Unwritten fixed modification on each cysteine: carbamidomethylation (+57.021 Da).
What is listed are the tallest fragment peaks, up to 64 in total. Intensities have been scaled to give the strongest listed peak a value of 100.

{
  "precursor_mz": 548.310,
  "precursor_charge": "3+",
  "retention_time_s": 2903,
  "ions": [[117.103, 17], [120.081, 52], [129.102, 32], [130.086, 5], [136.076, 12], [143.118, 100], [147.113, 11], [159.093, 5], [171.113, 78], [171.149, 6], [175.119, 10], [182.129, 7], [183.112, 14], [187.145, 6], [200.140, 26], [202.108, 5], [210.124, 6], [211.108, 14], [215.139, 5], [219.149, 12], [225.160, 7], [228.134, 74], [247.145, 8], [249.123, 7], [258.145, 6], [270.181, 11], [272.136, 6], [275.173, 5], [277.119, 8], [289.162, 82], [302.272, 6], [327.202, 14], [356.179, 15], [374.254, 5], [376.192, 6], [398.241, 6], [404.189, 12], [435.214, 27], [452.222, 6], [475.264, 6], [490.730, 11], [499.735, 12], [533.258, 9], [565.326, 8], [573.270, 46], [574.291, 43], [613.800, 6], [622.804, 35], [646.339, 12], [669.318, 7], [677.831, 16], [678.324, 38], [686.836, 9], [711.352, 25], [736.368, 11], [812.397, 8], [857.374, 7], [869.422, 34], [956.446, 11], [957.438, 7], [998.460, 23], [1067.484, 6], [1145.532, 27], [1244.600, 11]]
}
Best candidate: FGLKHVTTLIEEQK
Probability: 90%
Competing matches: none in contention
Mods: none | Molecular formula: C75H123N19O22 | Monoisotopic mass: 1641.9090 Da | Source protein: 60S ribosomal protein L7a (Esi_0043_0040, D8LN40) | Neutral mass: 1641.908 Da | Order not shown by the fragments: F1-L9
Identified fragments: 120.081 = immonium F, 129.102 = y1-H2O, 130.086 = y1-NH3, 147.113 = y1, 258.145 = y2-NH3, 275.173 = y2, 533.258 = y4, 565.326 = b5-H2O, 646.339 = y5

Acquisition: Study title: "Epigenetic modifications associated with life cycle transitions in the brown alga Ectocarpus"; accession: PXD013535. Sample origin: Ectocarpus siliculosus. Experimental condition: strain: Ec32; material: histones from isolated nuclei; extract: acid-extracted histones, SDS-PAGE gel band, protease digest. Enzyme: trypsin. Instrument: Q Exactive HF-X (fragmentation by HCD).